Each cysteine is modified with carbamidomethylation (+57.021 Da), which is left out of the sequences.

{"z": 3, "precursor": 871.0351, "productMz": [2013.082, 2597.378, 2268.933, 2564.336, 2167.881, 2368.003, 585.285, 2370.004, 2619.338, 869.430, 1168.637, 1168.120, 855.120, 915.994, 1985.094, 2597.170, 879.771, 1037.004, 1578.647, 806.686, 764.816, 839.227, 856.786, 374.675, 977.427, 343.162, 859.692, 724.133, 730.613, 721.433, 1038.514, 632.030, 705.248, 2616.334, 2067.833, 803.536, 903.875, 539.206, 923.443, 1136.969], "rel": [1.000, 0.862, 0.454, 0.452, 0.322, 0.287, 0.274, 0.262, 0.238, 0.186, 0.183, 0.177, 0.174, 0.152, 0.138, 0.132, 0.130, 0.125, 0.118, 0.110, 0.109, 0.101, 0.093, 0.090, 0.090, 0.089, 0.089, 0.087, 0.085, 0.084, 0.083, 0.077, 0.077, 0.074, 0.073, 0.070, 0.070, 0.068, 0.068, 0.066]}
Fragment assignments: y19 2268.933, y18 2167.881, y20 2368.003, b3 343.162
Best candidate: DQVTTLDVHVCDCEGTVNNCM[Oxidation]K (60%)
Neutral mass: 2610.083 Da

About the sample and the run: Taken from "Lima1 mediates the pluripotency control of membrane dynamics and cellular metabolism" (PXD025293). Sample from Mus musculus. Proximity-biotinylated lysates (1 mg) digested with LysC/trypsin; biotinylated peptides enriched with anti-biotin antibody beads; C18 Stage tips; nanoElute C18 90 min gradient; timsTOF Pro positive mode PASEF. Sample details: treatment: proximity-dependent biotinylation of Lima1 interactors; extract: anti-biotin antibody enrichment of biotinylated peptides. The digestion used trypsin. What were the spectra measured on? timsTOF Pro. Where isotope peaks gave a fragment's charge, it was converted to its singly charged m/z.